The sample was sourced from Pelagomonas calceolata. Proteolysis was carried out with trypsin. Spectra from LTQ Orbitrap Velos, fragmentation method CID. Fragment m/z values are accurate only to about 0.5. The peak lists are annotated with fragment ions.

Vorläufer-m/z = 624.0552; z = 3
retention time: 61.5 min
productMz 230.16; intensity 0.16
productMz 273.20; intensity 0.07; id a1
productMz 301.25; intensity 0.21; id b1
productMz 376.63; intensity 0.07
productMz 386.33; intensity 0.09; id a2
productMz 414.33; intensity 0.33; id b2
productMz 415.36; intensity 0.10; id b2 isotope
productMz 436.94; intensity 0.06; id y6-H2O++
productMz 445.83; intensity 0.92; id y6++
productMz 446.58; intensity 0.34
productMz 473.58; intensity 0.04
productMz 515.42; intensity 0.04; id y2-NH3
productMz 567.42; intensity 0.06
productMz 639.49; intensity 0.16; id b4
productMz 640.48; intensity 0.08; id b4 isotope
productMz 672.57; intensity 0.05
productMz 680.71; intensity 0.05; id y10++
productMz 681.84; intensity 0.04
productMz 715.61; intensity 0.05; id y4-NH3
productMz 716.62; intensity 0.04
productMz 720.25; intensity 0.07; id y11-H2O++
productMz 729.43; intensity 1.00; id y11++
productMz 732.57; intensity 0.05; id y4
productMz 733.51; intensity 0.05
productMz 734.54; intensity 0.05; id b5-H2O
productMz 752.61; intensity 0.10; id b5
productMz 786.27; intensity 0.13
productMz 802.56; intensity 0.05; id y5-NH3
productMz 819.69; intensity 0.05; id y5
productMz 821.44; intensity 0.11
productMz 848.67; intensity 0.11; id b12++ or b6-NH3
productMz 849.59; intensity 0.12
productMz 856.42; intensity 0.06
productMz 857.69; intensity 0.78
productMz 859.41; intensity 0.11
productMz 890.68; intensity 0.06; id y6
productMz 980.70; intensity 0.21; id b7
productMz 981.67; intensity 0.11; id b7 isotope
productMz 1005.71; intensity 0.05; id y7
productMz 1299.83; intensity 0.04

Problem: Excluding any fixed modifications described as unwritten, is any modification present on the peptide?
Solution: Yes. What should be reported: a TMT 6/10/11-plex tag on the N-terminus and a TMT 6/10/11-plex tag on K12.

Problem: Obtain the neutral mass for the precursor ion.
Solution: The expression (m/z − 1.00728) × 3 evaluates to 1869.144 Da.

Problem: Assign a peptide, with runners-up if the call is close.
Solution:
  (+229.16)-AIPQLLDASSLK(+229.16)R: 0.99

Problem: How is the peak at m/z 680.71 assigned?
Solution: Ion: y10++. m/z: 680.71. Corresponds to the last 10 residues (QLLDASSLKR), charge 2+.